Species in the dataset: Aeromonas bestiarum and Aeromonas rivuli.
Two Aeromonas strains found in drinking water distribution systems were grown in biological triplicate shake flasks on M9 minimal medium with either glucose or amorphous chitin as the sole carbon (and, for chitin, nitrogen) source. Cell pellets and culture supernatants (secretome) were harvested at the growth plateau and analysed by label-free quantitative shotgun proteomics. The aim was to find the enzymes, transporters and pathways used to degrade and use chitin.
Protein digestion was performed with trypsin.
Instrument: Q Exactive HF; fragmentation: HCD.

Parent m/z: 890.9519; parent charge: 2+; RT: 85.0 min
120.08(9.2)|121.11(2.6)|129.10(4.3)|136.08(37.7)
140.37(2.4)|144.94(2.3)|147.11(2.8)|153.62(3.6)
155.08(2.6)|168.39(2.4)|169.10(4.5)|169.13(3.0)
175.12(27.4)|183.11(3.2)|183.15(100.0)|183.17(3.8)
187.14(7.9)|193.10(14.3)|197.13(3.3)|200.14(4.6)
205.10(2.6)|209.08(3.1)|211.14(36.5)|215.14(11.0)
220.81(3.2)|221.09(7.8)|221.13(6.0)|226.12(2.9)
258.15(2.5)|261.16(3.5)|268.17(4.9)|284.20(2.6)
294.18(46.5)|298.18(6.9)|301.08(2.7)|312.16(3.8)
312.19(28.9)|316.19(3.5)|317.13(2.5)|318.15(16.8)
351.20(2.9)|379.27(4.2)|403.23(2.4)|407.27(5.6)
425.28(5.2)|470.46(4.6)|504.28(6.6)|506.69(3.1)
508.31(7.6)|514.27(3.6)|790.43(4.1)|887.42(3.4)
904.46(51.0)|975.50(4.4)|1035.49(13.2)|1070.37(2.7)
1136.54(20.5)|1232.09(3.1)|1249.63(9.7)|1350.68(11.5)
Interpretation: GYPITLTMPATMSLER, 99%
PTMs: none
Calculated mass: 1779.8899 Da
Precursor error: -0.4 ppm
Intensity explained: 52%
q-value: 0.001
Fragment ions:
  136.08 imm. Y
  175.12 y1
  193.10 a2
  221.09 b2
  294.18 internal PIT-H2O
  298.18 internal TLT-H2O
  312.19 internal PIT
  316.19 internal TLT
  318.15 b3
  425.28 internal PITL
  504.28 y4
  514.27 b5-H2O
  887.42 y8-NH3
  904.46 y8
  1035.49 y9
  1136.54 y10
  1249.63 y11
  1350.68 y12